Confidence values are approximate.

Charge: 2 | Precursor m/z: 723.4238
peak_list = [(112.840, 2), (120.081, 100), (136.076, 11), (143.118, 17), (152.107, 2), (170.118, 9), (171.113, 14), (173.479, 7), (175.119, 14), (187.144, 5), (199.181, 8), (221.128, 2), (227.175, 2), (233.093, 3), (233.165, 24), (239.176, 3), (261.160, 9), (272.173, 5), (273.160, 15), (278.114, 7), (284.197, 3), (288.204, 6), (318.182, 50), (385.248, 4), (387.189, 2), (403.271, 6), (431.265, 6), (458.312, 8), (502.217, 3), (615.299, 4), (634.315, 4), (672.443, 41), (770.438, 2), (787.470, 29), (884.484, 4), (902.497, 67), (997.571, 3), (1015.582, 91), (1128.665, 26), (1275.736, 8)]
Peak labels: 175.119 y1, 288.204 y2, 458.312 y4, 672.443 y5, 787.470 y6, 902.497 y7, 1015.582 y8, 1128.665 y9, 1275.736 y10, 171.113 b2, 318.182 b3, 431.265 b4, 770.438 y6-NH3, 884.484 y7-H2O, 997.571 y8-H2O, 143.118 a2, 403.271 a4, 199.181 internal II-CO, 227.175 internal II, 233.165 internal LF-CO, 261.160 internal LF, 284.197 internal GIL, 385.248 internal K(hib)GI, 387.189 internal DK(hib)G, 502.217 internal DDK(hib)G, 120.081 immonium F
First choice: GLFIIDDK(hib)GILR
Match confidence: 90%
Molecular formula: C67H112N16O19; Calculated monoisotopic mass: 1444.8290 Da; Intensity explained: 88%; Source protein: Peroxiredoxin-1 (Prdx1, P35700); Residues: 129-140; Residues whose order the peaks leave open: G1-L2, G9-I10

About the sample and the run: The sample was taken from Mus musculus. Cleaved with trypsin. Fragmentation by HCD; spectra measured on Q Exactive Plus.